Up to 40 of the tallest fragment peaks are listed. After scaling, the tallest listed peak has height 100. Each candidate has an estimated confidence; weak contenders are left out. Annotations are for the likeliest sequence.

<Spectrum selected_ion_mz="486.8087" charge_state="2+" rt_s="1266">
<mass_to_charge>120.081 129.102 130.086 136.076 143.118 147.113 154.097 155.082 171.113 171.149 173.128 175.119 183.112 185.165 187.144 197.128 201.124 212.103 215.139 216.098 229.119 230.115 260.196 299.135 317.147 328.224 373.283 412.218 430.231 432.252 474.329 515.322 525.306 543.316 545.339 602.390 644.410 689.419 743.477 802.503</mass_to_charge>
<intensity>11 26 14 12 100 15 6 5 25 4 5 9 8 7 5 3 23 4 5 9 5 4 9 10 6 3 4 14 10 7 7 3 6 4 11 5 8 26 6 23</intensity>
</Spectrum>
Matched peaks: 147.113 [y1]; 260.196 [y2]; 373.283 [y3]; 474.329 [y4]; 602.390 [y5]; 689.419 [y6]; 802.503 [y7]; 171.113 [b2]; 129.102 [y1-H2O]; 130.086 [y1-NH3]; 143.118 [a2]; 173.128 [internal IS-CO]; 183.112 [internal IS-H2O]; 187.144 [internal TL-CO]; 197.128 [internal TL-H2O]; 201.124 [internal IS]; 212.103 [internal QT-H2O]; 215.139 [internal TL]; 216.098 [internal SQ]; 230.115 [internal QT]; 299.135 [internal SQT-H2O]; 317.147 [internal SQT]; 328.224 [internal TLL]; 430.231 [internal ISQT]
First choice: AVISQTLLK, probability 99%
Modified residues: none | Monoisotopic mass: 971.6015 Da | Mass error: +1.4 ppm | Bond coverage: 7 of 8 | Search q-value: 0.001

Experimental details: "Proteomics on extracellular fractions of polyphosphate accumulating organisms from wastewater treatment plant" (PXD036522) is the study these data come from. An enrichment culture of polyphosphate accumulating organisms (dominated by Ca. Accumulibacter and Dechloromonas) was grown in an anaerobic-aerobic sequencing batch reactor simulating enhanced biological phosphate removal. The carbon source was switched to uniformly 13C-labelled acetate for 32 cycles (8 days), and biomass was sampled at the end of aerobic phases to follow 13C incorporation into extracellular polymeric substance proteins and estimate protein turnover. The sample: organism: polyphosphate accumulating organism enrichment (Ca. Accumulibacter, Dechloromonas); material: extracellular polymeric substances of enrichment biomass; treatment: 13C-acetate labelling; medium: mineral medium with acetate and yeast extract; setting: anaerobic-aerobic sequencing batch reactor, end of aerobic phase; extract: alkaline EPS extraction (0.1 M NaOH, 80 °C). Proteins were proteolysed with trypsin. The measurements used Q Exactive as the mass spectrometer and HCD for fragmentation.